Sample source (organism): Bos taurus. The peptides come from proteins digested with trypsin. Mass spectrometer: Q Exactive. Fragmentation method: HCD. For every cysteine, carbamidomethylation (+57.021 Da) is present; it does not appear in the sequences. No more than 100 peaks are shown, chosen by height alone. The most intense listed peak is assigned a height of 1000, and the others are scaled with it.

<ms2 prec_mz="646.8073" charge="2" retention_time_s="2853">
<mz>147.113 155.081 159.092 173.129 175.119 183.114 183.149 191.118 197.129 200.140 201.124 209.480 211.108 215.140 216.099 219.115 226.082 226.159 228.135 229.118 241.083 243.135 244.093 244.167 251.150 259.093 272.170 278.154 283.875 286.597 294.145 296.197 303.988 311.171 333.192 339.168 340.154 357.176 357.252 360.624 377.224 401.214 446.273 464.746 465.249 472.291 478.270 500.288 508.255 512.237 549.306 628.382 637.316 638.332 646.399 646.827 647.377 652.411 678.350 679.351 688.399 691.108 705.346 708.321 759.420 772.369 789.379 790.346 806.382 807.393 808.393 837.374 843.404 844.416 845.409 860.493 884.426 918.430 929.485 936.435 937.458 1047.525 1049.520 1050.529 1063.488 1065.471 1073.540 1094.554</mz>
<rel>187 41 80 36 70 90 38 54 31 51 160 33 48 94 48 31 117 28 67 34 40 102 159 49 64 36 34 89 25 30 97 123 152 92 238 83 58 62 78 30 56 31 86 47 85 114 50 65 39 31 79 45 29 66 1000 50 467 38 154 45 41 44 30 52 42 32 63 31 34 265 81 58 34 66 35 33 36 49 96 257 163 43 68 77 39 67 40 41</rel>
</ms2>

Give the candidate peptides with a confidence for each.
ENLEEEATVMK (0.99)

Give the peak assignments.
147.113 is y1, 216.099 is a2, 226.082 is b2-18, 244.093 is b2, 278.154 is y2, 339.168 is b3-18, 340.154 is b3-17, 357.176 is b3, 377.224 is y3, 478.270 is y4, 549.306 is y5, 678.350 is y6, 679.351 is y6 M+1, 789.379 is y7-18, 807.393 is y7, 808.393 is y7 M+1, 918.430 is y8-18, 936.435 is y8, 1049.520 is y9, 1050.529 is y9 M+1

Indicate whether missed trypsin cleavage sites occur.
None.

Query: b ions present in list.
b2 and b3.

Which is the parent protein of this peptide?
NADH dehydrogenase [ubiquinone] 1 alpha subcomplex subunit 13 (NDUFA13, Q95KV7), residues 89 to 99 (shared; other genes: 1).

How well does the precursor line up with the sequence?
theoretical_mz=646.8056; error=+2.7 ppm.